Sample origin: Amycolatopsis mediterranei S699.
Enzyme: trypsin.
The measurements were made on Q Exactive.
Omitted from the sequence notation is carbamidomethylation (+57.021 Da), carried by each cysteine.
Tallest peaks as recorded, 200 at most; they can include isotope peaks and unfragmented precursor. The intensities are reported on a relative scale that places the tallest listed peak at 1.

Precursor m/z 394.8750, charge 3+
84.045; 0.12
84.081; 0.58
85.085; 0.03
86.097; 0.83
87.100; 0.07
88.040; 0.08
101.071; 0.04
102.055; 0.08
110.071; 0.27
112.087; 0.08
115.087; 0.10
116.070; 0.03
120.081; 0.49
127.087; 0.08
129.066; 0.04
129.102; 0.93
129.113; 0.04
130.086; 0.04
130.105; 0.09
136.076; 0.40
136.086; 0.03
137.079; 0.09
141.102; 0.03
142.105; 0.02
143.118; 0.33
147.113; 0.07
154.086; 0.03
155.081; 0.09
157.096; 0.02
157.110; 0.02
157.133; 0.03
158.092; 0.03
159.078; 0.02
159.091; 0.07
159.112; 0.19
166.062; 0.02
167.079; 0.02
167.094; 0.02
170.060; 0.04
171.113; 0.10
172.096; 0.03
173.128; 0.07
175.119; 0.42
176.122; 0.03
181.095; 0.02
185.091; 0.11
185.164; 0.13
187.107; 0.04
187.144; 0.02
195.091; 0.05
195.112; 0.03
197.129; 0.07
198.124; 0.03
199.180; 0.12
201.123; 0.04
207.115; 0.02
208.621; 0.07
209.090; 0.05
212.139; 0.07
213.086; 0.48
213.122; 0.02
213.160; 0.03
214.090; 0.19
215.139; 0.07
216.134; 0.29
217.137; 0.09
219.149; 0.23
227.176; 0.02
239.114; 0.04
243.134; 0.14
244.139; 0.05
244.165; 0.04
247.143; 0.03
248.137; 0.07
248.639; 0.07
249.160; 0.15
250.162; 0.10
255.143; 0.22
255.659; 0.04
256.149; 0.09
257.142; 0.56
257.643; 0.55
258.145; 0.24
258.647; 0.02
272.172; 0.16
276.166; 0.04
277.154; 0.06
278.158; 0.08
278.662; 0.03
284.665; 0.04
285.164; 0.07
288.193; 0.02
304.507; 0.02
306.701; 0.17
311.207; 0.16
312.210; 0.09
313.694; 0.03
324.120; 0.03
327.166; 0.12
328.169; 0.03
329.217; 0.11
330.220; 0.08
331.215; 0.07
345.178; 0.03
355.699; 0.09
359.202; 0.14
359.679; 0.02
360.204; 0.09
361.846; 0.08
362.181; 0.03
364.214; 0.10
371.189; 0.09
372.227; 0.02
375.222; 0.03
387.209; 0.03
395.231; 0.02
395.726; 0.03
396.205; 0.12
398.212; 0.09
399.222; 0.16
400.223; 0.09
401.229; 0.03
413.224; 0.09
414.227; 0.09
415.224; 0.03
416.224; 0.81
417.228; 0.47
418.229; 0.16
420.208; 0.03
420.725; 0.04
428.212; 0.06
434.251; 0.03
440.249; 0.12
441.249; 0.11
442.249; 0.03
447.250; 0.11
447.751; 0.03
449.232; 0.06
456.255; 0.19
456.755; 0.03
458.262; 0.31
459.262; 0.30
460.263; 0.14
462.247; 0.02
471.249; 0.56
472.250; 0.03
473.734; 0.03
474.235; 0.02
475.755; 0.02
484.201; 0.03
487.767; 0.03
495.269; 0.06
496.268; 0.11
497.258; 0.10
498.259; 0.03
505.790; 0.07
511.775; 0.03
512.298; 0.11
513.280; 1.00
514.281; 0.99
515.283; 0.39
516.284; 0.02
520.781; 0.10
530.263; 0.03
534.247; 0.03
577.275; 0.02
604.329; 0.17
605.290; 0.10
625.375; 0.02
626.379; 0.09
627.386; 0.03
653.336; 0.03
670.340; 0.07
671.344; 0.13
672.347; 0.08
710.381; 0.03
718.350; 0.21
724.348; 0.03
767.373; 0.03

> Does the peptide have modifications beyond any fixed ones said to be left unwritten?
No, none to report.

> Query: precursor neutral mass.
1181.603 Da, i.e. (m/z − 1.00728) × 3.

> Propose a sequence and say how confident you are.
SKIEPDPGSPR - firm

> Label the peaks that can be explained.
84.045,immonium E-H2O
84.081,immonium K-NH3
85.085,immonium K-NH3 isotope
86.097,immonium L/I
87.100,immonium L/I isotope
88.040,immonium D
102.055,immonium E
112.087,immonium R-NH3
129.113,immonium R
157.110,y1-H2O
158.092,y1-NH3
175.119,y1
176.122,y1 isotope
198.124,b2-H2O
216.134,b2
217.137,b2 isotope
248.137,y5-H2O++
255.143,y2-NH3
256.149,y2-NH3 isotope
257.142,y5++
272.172,y2
278.158,b5++
278.662,b5++ isotope
311.207,b3-H2O
329.217,b3
359.202,y3
398.212,y4-H2O
416.224,y4
417.228,y4 isotope
418.229,y4 2nd isotope
440.249,b4-H2O
458.262,b4
495.269,y5-H2O
513.280,y5
670.340,b6

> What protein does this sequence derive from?
Sensory transduction protein RegX3 (RAM_02365, A0A9R0NQX1), residues 205 to 215.